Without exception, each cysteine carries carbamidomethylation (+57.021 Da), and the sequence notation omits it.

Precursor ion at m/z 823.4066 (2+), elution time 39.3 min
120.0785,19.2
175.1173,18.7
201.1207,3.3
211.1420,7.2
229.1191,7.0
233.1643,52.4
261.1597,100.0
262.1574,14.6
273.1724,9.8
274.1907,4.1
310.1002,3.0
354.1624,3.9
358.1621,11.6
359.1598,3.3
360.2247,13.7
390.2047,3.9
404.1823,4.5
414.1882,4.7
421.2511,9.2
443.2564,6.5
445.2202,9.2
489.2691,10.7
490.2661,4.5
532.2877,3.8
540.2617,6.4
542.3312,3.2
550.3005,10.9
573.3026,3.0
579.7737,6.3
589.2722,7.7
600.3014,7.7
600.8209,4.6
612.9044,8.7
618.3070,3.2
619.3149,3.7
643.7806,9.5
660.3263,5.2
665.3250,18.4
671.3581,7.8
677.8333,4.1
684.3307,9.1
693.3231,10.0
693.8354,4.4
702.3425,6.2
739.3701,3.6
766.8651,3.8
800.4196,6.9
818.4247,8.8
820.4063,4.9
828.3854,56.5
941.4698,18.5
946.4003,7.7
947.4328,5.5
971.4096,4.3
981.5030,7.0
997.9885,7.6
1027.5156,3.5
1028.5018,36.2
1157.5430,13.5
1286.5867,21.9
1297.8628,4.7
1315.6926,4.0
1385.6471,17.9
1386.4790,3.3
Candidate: IFVEESIYDEFVR
Est. probability: 99%
Not ruled out: none
Elemental formula: C77H112N16O24 | Backbone bonds with an ion: 12 of 12 | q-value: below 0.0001 | Protein's organism: Homo sapiens | Stretches of unproven order: none
Ions assigned: 175.1173 y1, 274.1907 y2, 421.2511 y3, 550.3005 y4, 665.3250 y5, 828.3854 y6, 941.4698 y7, 1028.5018 y8, 1157.5430 y9, 1286.5867 y10, 1385.6471 y11, 693.3231 y11^2+, 766.8651 y12^2+, 261.1597 b2, 360.2247 b3, 489.2691 b4, 618.3070 b5, 818.4247 b7, 981.5030 b8, 532.2877 y4-H2O, 684.3307 y11-H2O^2+, 600.3014 b5-H2O, 800.4196 b7-H2O, 233.1643 a2, 201.1207 int(SI), 229.1191 int(VE), 358.1621 int(VEE), 120.0785 imm(F)

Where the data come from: The sample originates from Homo sapiens. Proteomic effects of CRISPR/Cas9-mediated POR knockdown in the human hepatic cell line HepaRG were studied. Two independent POR knockdown lines were compared with a vector control line using label-free LC-MS/MS, with three biological replicates each. Protease: trypsin. Analysis was carried out on 6550 iFunnel Q-TOF LC/MS.